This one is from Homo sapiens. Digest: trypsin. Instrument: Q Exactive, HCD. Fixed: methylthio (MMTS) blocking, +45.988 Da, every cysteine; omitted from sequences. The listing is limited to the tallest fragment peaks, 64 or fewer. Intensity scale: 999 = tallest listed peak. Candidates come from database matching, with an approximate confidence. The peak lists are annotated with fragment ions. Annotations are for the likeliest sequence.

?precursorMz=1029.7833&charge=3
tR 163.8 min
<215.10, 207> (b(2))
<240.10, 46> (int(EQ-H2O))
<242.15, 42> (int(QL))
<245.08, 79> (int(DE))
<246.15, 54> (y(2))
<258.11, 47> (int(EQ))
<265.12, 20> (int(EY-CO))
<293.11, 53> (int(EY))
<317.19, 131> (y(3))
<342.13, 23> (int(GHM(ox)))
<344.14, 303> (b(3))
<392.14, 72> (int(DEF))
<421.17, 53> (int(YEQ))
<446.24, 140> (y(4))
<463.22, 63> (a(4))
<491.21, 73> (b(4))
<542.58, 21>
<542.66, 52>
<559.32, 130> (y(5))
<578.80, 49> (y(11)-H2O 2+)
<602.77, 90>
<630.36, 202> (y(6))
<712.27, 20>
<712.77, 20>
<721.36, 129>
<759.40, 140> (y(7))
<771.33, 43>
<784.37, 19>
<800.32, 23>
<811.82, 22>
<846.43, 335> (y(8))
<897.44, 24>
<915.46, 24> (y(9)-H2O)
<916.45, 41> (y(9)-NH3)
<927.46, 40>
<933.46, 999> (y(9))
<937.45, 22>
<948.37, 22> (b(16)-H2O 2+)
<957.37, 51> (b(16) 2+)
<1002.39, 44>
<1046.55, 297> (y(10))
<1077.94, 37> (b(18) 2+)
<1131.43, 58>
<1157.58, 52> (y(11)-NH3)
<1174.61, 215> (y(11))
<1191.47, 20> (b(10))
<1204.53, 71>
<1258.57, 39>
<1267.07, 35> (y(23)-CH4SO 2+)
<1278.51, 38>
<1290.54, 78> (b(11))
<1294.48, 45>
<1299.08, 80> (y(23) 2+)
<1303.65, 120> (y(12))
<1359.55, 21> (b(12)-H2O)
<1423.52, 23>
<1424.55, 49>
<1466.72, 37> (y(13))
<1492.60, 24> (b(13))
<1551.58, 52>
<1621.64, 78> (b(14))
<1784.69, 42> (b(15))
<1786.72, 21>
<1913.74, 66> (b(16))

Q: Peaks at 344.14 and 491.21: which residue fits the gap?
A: The gap amounts to 147.07; the matching residue is phenylalanine (F) at residue mass 147.07.

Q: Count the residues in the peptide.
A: 27 residues.

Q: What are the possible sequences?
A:
1. VDEFPLCGHM(ox)VSDEYEQLSSEALEAAR, probability 99%

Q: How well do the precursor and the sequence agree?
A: Calc. m/z 1029.7842, error -0.9 ppm.

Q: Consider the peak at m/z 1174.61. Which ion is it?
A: The ion observed at m/z 1174.61 is y(11). It represents the last 11 residues (QLSSEALEAAR), charge 1+.